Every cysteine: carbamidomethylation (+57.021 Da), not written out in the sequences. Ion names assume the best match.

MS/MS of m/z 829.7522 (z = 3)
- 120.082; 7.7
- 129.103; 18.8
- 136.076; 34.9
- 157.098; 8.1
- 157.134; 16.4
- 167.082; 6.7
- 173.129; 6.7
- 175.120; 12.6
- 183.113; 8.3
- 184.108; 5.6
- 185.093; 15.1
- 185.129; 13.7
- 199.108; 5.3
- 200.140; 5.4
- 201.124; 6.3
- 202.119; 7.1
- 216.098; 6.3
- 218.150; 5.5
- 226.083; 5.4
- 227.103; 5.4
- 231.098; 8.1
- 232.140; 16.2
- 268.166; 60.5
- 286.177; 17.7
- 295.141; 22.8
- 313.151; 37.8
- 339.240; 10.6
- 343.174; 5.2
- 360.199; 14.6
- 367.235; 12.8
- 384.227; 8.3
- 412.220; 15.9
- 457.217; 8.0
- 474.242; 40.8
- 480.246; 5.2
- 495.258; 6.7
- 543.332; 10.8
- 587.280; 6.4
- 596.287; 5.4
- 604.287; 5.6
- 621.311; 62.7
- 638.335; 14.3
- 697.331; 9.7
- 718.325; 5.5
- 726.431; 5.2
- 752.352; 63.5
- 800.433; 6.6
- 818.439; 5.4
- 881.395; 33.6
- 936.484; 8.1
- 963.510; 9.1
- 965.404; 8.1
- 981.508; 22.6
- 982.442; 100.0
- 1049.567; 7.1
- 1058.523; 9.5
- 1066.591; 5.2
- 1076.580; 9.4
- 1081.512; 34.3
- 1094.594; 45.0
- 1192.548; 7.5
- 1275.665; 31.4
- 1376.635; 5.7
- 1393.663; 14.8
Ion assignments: 175.120 y(1) +R, 232.140 y(2) +G, 360.199 y(3) +Q, 474.242 y(4) +N, 621.311 y(5) +F, 752.352 y(6) +M, 881.395 y(7) +E, 982.442 y(8) +T, 1081.512 y(9) +V, 1393.663 y(12) +PSQ, 697.331 y(12)++, 543.332 b(5), 818.439 b(8) +STS, 981.508 b(9) +Y, 1094.594 b(10) +L, 343.174 y(3)-NH3, 457.217 y(4)-NH3, 604.287 y(5)-NH3, 1192.548 y(10)-NH3, 596.287 y(10)-H2O++, 1376.635 y(12)-NH3, 800.433 b(8)-H2O, 1076.580 b(10)-H2O, 1066.591 a(10), 157.098 int(PS-CO), 167.082 int(PS-H2O), 173.129 int(VT-CO), 183.113 int(VT-H2O), 185.093 int(PS), 201.124 int(VT), 216.098 int(SQ), 231.098 int(TE), 295.141 int(PSQ-H2O), 313.151 int(PSQ), 412.220 int(PSQV), 120.082 immonium F, 136.076 immonium Y
Candidate: KVLMASTSYLPSQVTEMFNQGR 0.99
Elemental formula: C108H175N29O34S2
Mass error: +2.0 ppm
Intensity explained: 70%
Bond coverage: 13 of 21
Taxon: Homo sapiens
Residues the ladder does not order: K1-A5, S6-S8, P11-Q13

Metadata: The sample under study is from Homo sapiens. Spectra were acquired by HCD fragmentation.